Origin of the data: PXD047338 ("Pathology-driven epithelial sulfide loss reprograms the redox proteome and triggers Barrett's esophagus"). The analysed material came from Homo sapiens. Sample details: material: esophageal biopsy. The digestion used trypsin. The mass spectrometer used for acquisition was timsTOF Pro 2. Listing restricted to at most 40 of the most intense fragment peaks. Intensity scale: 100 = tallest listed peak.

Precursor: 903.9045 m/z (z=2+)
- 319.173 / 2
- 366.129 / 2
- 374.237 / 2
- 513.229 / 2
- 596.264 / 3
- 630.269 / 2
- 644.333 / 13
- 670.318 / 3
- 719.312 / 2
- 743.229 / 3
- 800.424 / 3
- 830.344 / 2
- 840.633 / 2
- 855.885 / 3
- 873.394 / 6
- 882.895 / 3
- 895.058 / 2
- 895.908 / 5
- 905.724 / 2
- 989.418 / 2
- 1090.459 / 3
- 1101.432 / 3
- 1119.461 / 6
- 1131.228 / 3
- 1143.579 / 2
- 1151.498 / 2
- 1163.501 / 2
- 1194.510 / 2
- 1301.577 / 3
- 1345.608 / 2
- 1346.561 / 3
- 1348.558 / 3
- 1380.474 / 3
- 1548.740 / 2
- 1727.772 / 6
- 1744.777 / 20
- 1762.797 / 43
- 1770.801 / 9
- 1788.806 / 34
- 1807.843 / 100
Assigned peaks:
  319.173 y3
  596.264 b7-NH3
  644.333 y6
  800.424 y8
  1163.501 b13
  1194.510 y12
Putative IDs: {"GAEAANVTGPDGVPVEGSR plus an aluminium ion in place of three protons (+23.958 Da), site not determined": "35%"}